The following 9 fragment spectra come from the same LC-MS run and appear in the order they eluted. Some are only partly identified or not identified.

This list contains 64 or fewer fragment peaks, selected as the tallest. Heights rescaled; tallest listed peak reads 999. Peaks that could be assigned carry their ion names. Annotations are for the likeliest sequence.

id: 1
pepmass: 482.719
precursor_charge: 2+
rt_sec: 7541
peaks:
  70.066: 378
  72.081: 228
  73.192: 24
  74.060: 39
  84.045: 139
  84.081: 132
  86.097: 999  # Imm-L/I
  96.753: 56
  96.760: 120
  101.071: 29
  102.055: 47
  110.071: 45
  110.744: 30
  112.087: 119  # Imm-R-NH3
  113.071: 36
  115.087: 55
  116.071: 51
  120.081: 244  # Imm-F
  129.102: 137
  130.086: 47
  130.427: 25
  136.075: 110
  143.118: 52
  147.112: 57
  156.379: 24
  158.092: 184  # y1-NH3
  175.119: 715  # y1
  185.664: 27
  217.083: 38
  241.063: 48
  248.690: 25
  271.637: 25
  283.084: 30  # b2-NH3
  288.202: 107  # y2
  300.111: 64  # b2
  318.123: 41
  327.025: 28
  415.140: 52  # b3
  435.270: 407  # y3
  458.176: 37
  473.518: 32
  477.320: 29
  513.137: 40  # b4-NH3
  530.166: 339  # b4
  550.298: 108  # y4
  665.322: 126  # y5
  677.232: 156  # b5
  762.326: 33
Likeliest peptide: C[+39.9949]RDDFLR [likely]
Measured neutral mass: 963.423 Da

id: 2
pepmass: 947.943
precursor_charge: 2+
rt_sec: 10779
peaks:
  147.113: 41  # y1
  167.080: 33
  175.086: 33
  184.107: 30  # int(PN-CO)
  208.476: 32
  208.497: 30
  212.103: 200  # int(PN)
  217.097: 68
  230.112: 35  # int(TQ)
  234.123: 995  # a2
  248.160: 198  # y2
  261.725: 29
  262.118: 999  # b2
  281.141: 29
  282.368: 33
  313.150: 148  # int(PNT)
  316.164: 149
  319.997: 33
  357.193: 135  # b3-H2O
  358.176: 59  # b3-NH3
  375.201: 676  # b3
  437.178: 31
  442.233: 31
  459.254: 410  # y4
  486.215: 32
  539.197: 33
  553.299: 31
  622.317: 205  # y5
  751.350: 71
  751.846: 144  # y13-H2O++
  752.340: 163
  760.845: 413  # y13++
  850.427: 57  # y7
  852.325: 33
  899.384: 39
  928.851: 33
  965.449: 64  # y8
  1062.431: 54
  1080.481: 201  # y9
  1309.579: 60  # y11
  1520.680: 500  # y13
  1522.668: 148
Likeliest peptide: NFIPNTQN[+0.9840]DVEYPNTK [confident]
From protein: Alkaline phosphatase (TRIADDRAFT_22012, B3RR73)
Position in protein: 189-204
Measured neutral mass: 1893.871 Da

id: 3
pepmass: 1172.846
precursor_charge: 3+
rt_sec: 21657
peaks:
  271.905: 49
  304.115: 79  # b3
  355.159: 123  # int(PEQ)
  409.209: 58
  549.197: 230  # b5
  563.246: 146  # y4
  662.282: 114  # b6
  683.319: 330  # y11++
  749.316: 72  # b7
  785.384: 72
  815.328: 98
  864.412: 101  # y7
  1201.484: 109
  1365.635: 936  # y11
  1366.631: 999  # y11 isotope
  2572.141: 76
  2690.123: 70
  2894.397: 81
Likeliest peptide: SSEMNISTPTGNDGDMVENAVPEQFTTVWDDK isolated at M+2 [possible] / SSEMNISTPTGNDGDMVEN[+0.9840]AVPEQFTTVWDDK isolated at M+1 [unlikely] / SSEMNISTPTGN[+0.9840]DGDMVENAVPEQFTTVWDDK isolated at M+1 [unlikely]
Measured neutral mass: 3515.516 Da (M+2 peak)

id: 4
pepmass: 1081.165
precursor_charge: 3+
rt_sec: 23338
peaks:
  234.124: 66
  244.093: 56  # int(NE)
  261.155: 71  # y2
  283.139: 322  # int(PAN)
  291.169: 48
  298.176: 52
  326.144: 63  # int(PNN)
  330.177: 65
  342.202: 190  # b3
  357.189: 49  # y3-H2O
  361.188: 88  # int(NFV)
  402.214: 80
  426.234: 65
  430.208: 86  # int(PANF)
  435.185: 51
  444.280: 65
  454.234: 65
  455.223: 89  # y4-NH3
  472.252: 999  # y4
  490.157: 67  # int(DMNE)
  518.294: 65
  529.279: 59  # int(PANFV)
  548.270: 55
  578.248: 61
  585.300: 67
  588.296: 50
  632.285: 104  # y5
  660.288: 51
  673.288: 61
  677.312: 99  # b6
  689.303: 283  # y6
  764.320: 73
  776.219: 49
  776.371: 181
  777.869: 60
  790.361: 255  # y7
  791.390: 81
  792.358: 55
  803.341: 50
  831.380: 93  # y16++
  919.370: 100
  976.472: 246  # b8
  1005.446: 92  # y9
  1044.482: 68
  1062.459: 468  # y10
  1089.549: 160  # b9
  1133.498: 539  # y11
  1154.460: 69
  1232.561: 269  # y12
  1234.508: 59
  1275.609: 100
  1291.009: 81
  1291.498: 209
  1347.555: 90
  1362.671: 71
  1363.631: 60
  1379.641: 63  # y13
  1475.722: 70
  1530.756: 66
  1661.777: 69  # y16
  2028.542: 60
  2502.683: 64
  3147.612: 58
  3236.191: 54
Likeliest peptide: VIEYDGLWIDMNEPANFVAGSQTGC[+57.0215]PNNK isolated at M+2 [probable]
From protein: alpha-glucosidase (TRIADDRAFT_10696, B3RWC1)
Position in protein: 384-412
Measured neutral mass: 3240.473 Da (M+2 peak)

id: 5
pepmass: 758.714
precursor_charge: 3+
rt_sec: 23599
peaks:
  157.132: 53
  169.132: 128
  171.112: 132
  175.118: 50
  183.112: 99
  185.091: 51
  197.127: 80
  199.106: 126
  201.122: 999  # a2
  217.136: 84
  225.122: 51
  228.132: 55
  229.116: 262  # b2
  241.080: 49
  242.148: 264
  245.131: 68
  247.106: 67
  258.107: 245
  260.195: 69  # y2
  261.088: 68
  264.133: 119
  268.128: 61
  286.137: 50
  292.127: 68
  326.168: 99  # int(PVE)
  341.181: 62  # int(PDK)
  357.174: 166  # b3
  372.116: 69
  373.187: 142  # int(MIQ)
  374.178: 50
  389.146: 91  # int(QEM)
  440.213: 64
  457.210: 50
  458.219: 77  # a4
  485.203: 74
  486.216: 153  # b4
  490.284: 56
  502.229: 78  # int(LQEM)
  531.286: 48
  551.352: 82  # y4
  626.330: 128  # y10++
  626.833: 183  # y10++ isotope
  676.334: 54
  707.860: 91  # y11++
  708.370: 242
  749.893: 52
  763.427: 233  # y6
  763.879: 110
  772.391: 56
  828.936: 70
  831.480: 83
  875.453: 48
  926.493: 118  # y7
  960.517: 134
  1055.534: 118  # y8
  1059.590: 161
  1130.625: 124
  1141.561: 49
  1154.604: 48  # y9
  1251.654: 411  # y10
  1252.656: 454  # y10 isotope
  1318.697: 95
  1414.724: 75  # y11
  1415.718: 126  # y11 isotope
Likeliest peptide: DLQEMIQYPVEYPDKYLK isolated at M+2 [confident]
From protein: vesicle-fusing ATPase (TRIADDRAFT_58897, B3S3Z3)
Position in protein: 490-507
Measured neutral mass: 2273.120 Da (M+2 peak)

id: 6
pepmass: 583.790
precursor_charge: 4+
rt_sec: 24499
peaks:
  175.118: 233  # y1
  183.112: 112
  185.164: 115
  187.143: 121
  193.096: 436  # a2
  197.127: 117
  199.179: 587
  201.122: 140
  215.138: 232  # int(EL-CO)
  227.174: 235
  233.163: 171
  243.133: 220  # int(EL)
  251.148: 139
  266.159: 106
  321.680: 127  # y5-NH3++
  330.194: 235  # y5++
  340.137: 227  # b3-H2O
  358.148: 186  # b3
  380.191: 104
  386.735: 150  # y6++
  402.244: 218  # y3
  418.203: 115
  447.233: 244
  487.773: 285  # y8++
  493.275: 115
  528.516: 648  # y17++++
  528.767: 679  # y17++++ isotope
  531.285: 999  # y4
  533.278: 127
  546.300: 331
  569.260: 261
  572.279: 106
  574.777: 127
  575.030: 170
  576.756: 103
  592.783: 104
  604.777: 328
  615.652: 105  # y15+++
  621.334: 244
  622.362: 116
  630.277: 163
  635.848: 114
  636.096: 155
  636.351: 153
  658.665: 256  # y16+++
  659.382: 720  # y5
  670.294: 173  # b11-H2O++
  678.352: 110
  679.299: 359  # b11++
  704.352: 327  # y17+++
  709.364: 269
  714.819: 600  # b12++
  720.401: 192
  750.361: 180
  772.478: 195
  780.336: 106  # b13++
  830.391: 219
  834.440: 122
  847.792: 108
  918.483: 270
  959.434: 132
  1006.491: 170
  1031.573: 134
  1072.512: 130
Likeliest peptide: GYHEELERVEDAMIKENLR isolated at M+1 [confident]
From protein: Matrin-type domain-containing protein (TRIADDRAFT_25606, B3RXQ8)
Position in protein: 10-28
Measured neutral mass: 2331.131 Da (M+1 peak)

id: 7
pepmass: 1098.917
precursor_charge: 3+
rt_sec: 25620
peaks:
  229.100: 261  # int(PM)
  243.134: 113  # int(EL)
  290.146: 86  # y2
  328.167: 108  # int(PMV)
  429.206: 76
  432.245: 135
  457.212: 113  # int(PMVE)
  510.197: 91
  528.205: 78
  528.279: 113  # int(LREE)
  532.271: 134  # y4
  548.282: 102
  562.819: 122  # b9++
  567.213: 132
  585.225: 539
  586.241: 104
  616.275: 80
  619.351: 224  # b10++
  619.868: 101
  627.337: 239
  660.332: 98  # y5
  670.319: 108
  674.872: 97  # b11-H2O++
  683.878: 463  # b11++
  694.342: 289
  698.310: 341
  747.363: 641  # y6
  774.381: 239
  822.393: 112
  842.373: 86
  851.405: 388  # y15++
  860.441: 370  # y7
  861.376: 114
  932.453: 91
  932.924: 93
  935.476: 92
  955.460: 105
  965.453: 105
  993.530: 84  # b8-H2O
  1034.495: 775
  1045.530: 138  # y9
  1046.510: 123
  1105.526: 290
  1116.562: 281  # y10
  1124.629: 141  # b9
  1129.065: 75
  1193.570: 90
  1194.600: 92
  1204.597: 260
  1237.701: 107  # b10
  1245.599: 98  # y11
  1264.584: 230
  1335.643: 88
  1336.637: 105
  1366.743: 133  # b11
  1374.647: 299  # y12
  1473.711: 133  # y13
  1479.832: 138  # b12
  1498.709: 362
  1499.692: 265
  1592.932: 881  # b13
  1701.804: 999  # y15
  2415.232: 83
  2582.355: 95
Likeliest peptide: EQLLLREELIELLPMVEEANAISQELDR isolated at M+1 [confident]
From protein: Kinesin-like protein 6 (TRIADDRAFT_53800, B3RQ73)
Position in protein: 575-602
Measured neutral mass: 3293.729 Da (M+1 peak)

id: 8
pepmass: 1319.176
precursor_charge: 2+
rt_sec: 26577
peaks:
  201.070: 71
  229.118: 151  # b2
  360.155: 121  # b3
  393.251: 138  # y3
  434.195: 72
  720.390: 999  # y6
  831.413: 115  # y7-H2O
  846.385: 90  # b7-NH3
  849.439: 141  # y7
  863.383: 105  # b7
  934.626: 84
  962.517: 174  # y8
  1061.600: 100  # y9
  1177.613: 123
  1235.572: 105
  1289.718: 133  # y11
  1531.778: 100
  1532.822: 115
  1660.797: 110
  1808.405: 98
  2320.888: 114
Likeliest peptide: EVMFLNELEEILDVIEPTEFVK isolated at M+1 [probable]
From protein: Serine/threonine protein phosphatase 2A regulatory subunit (TRIADDRAFT_27264, B3RZ38)
Position in protein: 314-335
Measured neutral mass: 2636.337 Da (M+1 peak)

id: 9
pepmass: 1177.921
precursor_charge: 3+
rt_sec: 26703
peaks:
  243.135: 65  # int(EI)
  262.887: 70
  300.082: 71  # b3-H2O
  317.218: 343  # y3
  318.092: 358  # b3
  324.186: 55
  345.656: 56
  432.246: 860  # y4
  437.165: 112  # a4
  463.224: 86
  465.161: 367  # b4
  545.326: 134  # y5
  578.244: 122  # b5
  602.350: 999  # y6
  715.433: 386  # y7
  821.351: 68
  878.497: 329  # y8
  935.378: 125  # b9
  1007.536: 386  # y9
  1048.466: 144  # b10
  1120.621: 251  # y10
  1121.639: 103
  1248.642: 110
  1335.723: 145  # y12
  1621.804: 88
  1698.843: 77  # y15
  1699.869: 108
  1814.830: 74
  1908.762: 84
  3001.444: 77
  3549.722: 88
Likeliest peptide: DSDFIGGNEISIADVVSISEFSQIEYIGIDIGK isolated at M+1 [probable]
From protein: Glutathione transferase (TRIADDRAFT_64171, B3S556)
Position in protein: 154-186
Measured neutral mass: 3530.741 Da (M+1 peak)

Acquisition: organism=Trichoplax sp. H2. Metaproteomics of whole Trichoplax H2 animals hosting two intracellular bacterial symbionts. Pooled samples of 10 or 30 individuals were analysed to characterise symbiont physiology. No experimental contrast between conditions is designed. Conditions of this sample: material: whole animals. The digestion used trypsin. Instrument: Q Exactive (fragmentation by HCD).